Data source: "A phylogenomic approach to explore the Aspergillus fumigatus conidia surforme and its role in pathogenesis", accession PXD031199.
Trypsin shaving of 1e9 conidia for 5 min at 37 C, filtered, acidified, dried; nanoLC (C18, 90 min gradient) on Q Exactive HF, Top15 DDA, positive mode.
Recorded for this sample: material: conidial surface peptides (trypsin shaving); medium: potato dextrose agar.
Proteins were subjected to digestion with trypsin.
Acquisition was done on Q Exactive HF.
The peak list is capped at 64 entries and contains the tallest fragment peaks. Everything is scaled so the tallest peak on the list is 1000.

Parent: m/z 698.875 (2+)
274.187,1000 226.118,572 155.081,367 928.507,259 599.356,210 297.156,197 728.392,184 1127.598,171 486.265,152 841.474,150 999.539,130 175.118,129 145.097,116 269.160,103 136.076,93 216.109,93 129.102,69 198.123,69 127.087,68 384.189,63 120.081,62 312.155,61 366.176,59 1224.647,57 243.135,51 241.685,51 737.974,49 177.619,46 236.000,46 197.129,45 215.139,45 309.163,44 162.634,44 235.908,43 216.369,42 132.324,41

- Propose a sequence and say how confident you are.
  TAPGAASLELPDVR, 99%

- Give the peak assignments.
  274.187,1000[y2] 226.118,572[internal APG] 155.081,367[b2-H2O] 928.507,259[y8] 599.356,210[y5] 297.156,197[internal APGA] 728.392,184[y6] 1127.598,171[y11] 486.265,152[y4] 841.474,150[y7] 999.539,130[y9] 175.118,129[y1] 145.097,116[a2] 269.160,103[none] 136.076,93[none] 216.109,93[none] 129.102,69[none] 198.123,69[none] 127.087,68[none] 384.189,63[internal PGAAS] 120.081,62[none] 312.155,61[internal PDV] 366.176,59[none] 1224.647,57[y12] 243.135,51[internal LE] 241.685,51[none] 737.974,49[none] 177.619,46[none] 236.000,46[none] 197.129,45[none] 215.139,45[internal LE-CO] 309.163,44[none] 162.634,44[none] 235.908,43[none] 216.369,42[none] 132.324,41[none]

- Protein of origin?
  Uncharacterized protein (Aud_003069, A0A8E0UYM9, Aspergillus udagawae), residues 226 to 239 (not unique: other genes encoding it, 6).

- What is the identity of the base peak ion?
  The ion at m/z 274.187 is y2, corresponding to the last 2 residues (VR), charge 1+.

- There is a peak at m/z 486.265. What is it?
  The ion observed at m/z 486.265 is y4. It represents the last 4 residues (PDVR), charge 1+.

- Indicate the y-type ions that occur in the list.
  y1, y2, y4, y5, y6, y7, y8, y9, y11 and y12.